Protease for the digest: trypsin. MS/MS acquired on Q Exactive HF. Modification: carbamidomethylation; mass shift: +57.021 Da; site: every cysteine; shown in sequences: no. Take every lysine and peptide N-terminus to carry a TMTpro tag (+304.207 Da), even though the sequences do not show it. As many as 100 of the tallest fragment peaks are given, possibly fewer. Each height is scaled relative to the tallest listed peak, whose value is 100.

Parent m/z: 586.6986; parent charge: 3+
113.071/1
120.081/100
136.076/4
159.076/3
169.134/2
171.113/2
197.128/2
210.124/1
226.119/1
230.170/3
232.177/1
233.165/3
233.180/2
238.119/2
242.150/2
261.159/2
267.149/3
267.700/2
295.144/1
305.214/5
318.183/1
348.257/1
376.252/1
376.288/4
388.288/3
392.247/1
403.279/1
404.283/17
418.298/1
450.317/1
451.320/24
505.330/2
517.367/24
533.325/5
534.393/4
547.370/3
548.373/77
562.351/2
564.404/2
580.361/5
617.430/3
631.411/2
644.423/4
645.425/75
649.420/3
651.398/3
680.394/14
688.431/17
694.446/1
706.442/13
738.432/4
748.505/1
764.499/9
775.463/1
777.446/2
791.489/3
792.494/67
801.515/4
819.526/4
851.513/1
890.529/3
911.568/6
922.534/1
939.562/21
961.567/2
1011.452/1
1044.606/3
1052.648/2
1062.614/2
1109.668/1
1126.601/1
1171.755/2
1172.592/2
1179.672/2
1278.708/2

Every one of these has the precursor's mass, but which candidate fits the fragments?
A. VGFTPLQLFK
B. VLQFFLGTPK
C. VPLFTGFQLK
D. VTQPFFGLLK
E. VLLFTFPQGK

B - VLQFFLGTPK. The matched b and y ions number 2 for A, 12 for B, 3 for C, 4 for D and 3 for E.

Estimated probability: 0.99
Annotation:
120.081	F immonium
159.076	int(GT)
171.113	int(LG)
233.165	int(FL-CO)
242.150	int(LQ)
261.159	int(FL)
267.149	int(FF-CO)
295.144	int(FF)
305.214	cleaved tag
318.183	int(FLG)
376.288	a1
404.283	b1
451.320	y1
517.367	b2
548.373	y2
617.430	a3
631.411	y3-H2O
645.425	b3
649.420	y3
688.431	y4-H2O
706.442	y4
764.499	a4
775.463	b4-NH3
792.494	b4
801.515	y5-H2O
819.526	y5
911.568	a5
922.534	b5-NH3
939.562	b5
1052.648	b6
1109.668	b7